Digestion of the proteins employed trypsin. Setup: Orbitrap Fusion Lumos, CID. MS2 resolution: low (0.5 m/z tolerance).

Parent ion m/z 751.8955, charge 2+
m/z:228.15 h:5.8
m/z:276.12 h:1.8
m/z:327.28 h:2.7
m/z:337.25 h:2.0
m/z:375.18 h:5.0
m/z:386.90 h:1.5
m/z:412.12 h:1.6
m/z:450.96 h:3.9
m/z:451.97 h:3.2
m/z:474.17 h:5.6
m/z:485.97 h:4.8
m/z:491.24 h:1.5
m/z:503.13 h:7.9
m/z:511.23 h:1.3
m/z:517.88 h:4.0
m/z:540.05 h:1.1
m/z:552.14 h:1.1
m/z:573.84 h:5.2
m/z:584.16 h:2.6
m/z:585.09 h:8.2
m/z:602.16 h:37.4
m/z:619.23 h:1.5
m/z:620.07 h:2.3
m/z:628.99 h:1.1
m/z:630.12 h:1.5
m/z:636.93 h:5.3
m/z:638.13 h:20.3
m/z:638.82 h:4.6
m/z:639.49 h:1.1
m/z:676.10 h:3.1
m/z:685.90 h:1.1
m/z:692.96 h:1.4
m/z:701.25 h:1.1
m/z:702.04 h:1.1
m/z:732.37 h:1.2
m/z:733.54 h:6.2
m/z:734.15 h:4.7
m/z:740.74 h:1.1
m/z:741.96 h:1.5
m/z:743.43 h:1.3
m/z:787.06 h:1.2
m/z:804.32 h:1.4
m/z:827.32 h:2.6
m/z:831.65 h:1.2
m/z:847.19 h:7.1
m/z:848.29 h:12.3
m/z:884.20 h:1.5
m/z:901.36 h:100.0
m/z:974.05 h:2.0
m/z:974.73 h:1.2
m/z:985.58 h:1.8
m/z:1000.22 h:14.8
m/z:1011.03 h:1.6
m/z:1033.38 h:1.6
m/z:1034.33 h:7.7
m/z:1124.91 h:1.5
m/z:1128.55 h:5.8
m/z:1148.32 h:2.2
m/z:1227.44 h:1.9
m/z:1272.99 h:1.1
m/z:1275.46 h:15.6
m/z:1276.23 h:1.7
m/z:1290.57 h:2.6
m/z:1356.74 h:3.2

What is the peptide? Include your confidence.
VQFQVPQGTELEK, probability 0.99

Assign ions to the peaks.
228.15 → b2
375.18 → b3
485.97 → b4-NH3
503.13 → b4
584.16 → b5-H2O
585.09 → b5-NH3
602.16 → b5
638.13 → y11^2
676.10 → y6
827.32 → b7
901.36 → y8
1000.22 → y9
1128.55 → y10
1275.46 → y11
1356.74 → b12

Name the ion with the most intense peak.
The peak at m/z 901.36 is assigned to y8, which represents the last 8 residues (PQGTELEK), charge 1+.

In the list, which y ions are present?
y6, y8, y9, y10 and y11.